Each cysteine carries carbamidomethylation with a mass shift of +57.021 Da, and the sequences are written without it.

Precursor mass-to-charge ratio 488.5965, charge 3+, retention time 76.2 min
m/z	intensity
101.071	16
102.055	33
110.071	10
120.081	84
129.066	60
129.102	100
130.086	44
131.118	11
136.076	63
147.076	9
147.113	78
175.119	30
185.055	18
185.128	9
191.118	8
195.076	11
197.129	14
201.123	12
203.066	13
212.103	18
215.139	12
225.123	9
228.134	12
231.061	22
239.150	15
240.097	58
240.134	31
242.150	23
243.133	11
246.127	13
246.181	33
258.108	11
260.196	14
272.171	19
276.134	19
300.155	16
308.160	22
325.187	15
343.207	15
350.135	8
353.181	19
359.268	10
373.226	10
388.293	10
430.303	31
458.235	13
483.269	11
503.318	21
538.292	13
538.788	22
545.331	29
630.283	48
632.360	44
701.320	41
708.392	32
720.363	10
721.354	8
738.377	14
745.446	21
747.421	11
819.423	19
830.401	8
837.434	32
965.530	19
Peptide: EQIQKEYDALVK (almost certain, 99%)
Modifications: none
Monoisotopic mass: 1462.7668 Da
Explained intensity: 47%
Cleavages seen: 9 of 11
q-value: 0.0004
Source protein: Unconventional myosin-VI (Myo6, Q64331)
Measured neutral mass: 1462.768 Da
Residues whose order the peaks leave open: E1-Q2, I3-Q4
Annotated peaks: 101.07: imm Q, 102.06: a1, 129.10: y1-18, 130.09: y1-17, 136.08: imm Y, 147.11: y1, 240.10: b2-18, 246.18: y2, 258.11: b2, 300.16: int. DAL, 350.14: int. YDA, 353.18: b3-18, 359.27: y3, 430.30: y4, 483.27: y8^2+, 538.29: y9-18^2+, 538.79: y9-17^2+, 545.33: y5, 708.39: y6, 738.38: b6-18, 819.42: y7-18, 837.43: y7, 965.53: y8

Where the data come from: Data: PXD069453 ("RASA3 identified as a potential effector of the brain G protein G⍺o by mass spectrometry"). The sample was obtained from Mus musculus. Recorded for this sample: material: whole brain lysate immunoprecipitate; treatment: control IgG IP; extract: gel plug in-gel tryptic digest. enzyme=trypsin. Instrument: Q Exactive Plus; fragmentation: HCD.